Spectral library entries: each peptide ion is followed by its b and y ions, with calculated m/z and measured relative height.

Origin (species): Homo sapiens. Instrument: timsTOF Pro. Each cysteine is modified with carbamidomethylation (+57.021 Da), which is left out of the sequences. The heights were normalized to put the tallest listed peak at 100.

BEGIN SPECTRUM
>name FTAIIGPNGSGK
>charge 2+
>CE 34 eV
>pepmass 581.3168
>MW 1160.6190
Ion m/z   abundance ion
-----------------------------
249.123   11.00     b2+
348.188   32.06     y4+
433.245   42.11     b4+
462.231   42.11     y5+
559.283   40.67     y6+
603.350   26.78     b6+
616.305   100.00    y7+
729.389   77.98     y8+
842.473   33.50     y9+
913.510   56.93     y10+
1014.558  28.71     y11+
END SPECTRUM

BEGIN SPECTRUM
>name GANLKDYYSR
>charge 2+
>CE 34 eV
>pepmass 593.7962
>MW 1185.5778
Ion m/z   abundance ion
-----------------------------
243.109   39.36     b3+
262.151   22.49     y2+
356.193   24.26     b4+
425.214   35.79     y3+
588.278   74.27     y4+
599.315   13.01     b6+
703.305   100.00    y5+
762.378   23.96     b7+
831.400   58.59     y6+
944.484   23.07     y7+
1058.526  16.27     y8+
END SPECTRUM

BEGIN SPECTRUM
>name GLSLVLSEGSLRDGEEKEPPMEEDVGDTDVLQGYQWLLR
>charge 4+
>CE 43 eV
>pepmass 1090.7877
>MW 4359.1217
Ion m/z   abundance ion
-----------------------------
258.145   96.00     b3+
401.287   54.98     y3+
470.297   81.01     b5+
532.288   77.00     y8++
583.381   62.99     b6+
587.366   52.98     y4+
588.830   58.01     y9++
856.477   66.02     b9+
878.488   68.02     y6+
935.510   9.00      y7+
950.487   100.00    b18++
999.013   89.99     b19++
1063.568  62.99     y8+
1176.652  50.98     y9+
1275.721  9.00      y10+
1327.722  9.00      b13+
1359.658  9.00      y23++
END SPECTRUM